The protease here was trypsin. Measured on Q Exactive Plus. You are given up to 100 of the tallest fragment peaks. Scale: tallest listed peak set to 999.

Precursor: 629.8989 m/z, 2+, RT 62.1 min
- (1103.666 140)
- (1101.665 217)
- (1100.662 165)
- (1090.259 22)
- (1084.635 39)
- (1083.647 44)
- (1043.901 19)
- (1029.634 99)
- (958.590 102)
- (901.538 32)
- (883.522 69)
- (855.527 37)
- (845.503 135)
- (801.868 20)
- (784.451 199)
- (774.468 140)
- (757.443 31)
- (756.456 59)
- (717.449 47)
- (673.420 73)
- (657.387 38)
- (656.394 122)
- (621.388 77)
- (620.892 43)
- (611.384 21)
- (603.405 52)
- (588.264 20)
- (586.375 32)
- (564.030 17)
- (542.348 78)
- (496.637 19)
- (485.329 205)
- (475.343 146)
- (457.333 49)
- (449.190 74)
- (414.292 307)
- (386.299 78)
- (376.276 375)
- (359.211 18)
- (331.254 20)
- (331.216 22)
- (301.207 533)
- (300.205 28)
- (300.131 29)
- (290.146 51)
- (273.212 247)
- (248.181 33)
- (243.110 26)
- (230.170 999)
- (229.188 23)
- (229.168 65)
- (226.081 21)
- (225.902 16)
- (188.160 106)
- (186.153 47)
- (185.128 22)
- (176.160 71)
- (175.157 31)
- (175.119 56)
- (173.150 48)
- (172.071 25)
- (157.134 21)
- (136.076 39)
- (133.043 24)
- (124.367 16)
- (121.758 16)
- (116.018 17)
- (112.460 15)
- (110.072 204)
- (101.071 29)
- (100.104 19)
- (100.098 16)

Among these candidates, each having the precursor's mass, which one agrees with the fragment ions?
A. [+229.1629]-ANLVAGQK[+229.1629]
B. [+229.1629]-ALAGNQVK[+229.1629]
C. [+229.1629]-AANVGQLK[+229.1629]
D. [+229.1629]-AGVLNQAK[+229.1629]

B = [+229.1629]-ALAGNQVK[+229.1629]. Matched b and y ions by option: 4 for A, 14 for B, 4 for C and 4 for D.

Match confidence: 0.99
Ions assigned:
mz,ion
101.071,immonium Q
157.134,int LA-CO
172.071,int GN
185.128,int LA
230.170,cleaved tag
243.110,int NQ
273.212,a1
300.131,int GNQ
301.207,b1
376.276,y1
386.299,a2
414.292,b2
457.333,a3
475.343,y2
485.329,b3
542.348,b4
586.375,y3-NH3
603.405,y3
620.892,parent-H2O^2
621.388,parent-NH3^2
656.394,b5
717.449,y4
756.456,a6
757.443,y5-NH3
774.468,y5
784.451,b6
845.503,y6
855.527,a7
883.522,b7
958.590,y7